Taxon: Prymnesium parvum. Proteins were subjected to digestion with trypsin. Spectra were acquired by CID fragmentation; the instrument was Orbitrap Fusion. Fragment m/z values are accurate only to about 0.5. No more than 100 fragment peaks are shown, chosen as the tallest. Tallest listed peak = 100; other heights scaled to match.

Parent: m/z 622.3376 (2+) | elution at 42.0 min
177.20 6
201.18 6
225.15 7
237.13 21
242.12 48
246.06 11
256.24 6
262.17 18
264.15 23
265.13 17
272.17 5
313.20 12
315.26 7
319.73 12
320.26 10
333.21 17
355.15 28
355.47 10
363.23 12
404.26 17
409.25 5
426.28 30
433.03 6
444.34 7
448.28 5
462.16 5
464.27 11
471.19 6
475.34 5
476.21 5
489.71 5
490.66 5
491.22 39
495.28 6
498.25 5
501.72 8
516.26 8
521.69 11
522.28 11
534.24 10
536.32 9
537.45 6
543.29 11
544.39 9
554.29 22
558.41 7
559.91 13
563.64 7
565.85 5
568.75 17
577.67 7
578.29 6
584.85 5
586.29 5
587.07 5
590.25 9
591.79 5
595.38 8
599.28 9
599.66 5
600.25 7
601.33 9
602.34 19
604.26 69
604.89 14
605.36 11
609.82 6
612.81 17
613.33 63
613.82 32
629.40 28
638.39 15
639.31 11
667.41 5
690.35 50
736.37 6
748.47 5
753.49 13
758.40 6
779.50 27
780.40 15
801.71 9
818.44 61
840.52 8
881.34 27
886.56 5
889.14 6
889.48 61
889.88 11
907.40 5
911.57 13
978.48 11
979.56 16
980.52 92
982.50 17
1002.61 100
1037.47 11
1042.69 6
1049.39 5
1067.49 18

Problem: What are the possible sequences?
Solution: LQLAQAQSAASR
ID confidence: 0.99
Could also be: none in contention

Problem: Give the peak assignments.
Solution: 1002.61 -> y10; 613.33 -> parent-H2O++; 818.44 -> y8; 889.48 -> y9; 690.35 -> y7; 242.12 -> b2; 491.22 -> y5; 426.28 -> b4; 355.15 -> b3; 554.29 -> b5; 262.17 -> y2; 333.21 -> y3; 982.50 -> b10; 404.26 -> y4; 911.57 -> b9; 753.49 -> b7; 601.33 -> y6-H2O; 536.32 -> b5-H2O; 840.52 -> b8; 315.26 -> y3-H2O; 225.15 -> b2-NH3; 736.37 -> b7-NH3; 565.85 -> y11++; 409.25 -> b4-NH3

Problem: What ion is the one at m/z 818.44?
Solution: m/z 818.44 represents y8, namely the last 8 residues (QAQSAASR), charge 1+.

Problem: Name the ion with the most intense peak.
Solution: At m/z 1002.61 the ion is y10, which denotes the last 10 residues (LAQAQSAASR), charge 1+.

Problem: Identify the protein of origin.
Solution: AIR9-like A9 domain-containing protein (AB1Y20_003692, A0AB34J4L2), residues 140 to 151.